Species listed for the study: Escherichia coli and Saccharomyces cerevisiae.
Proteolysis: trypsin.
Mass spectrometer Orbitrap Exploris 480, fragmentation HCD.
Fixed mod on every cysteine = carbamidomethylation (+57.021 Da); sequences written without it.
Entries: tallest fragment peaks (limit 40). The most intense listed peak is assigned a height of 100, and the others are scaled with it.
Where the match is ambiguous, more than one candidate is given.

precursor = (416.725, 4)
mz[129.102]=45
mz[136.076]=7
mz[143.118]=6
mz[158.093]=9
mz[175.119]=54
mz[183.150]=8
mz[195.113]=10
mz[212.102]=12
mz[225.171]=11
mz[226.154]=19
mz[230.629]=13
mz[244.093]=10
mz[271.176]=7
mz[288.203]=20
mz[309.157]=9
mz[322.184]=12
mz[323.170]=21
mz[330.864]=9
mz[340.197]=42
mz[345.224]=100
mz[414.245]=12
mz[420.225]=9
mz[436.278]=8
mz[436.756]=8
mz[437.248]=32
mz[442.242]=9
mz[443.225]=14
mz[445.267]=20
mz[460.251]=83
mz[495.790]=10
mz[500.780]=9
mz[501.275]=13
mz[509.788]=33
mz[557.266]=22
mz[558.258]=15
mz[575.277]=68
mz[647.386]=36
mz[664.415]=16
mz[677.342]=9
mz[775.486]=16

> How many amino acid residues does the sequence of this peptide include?
Residues: 15.

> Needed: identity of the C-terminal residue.
It is arginine (R).

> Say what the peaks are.
y1	175.12
y2	288.20
y3	345.22
y4	460.25
y4 2+	230.63
y5	575.28
b2	226.15
b3	340.20
b4	437.25
b6	647.39
b7	775.49
b8 2+	445.27
b9 2+	509.79
y1-NH3	158.09
y2-NH3	271.18
y4-H2O	442.24
y4-NH3	443.23
y5-H2O	557.27
b3-H2O	322.18
b3-NH3	323.17
b4-NH3	420.23
b8-NH3 2+	436.76
b9-H2O 2+	500.78
b9-NH3 2+	501.28
internal PP	195.11
internal PN	212.10
internal NE	244.09
internal PNP	309.16

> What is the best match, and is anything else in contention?
KPNPPIKNEADN[Deamidated]GLR 99%

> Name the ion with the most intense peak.
Ion y3 is the peak at m/z 345.224: the last 3 residues (GLR), charge 1+.